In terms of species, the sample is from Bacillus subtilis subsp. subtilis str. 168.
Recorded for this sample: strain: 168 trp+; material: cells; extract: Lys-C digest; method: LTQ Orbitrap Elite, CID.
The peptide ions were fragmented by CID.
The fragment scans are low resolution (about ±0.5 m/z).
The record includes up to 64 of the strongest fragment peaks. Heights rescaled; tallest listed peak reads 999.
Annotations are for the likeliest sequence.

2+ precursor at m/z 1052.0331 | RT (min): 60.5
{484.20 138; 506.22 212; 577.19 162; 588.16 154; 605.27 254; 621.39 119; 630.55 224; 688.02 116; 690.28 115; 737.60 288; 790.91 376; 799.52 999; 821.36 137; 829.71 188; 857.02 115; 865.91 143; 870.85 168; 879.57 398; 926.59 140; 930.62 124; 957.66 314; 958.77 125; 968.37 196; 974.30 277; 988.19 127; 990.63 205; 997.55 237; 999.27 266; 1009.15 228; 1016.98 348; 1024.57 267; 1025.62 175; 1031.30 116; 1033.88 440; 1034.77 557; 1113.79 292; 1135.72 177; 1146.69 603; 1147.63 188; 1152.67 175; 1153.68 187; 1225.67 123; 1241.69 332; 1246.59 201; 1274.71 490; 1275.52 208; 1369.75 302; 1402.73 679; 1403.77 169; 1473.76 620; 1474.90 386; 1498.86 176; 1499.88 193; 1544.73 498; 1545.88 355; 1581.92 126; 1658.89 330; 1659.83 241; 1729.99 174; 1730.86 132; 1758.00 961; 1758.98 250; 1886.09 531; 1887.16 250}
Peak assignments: 630.55 [y6], 829.71 [y8 +QA], 957.66 [y10 +GA], 1113.79 [y11 +R], 1241.69 [y13 +GA], 621.39 [y13^2], 1369.75 [y14 +Q], 1498.86 [y15 +E], 799.52 [y16^2 +V], 857.02 [y17^2 +D], 930.62 [y18^2 +F], 974.30 [y19^2 +S], 506.22 [b4], 605.27 [b5 +V], 990.63 [b9], 1146.69 [b10 +R], 1274.71 [b12 +GA], 1402.73 [b13 +Q], 1473.76 [b14 +A], 737.60 [b14^2], 1544.73 [b15 +A], 1658.89 [b16 +N], 1758.00 [b17 +V], 879.57 [b17^2], 1886.09 [b18 +Q], 1729.99 [a17], 958.77 [y10 13C], 1147.63 [b10 13C], 1275.52 [b12 13C], 1403.77 [b13 13C], 1474.90 [b14 13C], 1499.88 [y15 13C], 1545.88 [b15 13C], 1659.83 [b16 13C], 1758.98 [b17 13C], 1887.16 [b18 13C]
Potential peptides:
- [+57.0215]-VSFDVEQGARGAQAANVQKA (probable)
Mods: carbamidomethylation on the N-terminus
Calculated monoisotopic mass: 2102.0505 Da
Precursor mass error: +0.6 ppm
Intensity explained: 68%
Bonds covered: 16 of 19
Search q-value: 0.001
Protein's organism: Bacillus subtilis
Neutral mass: 2102.052 Da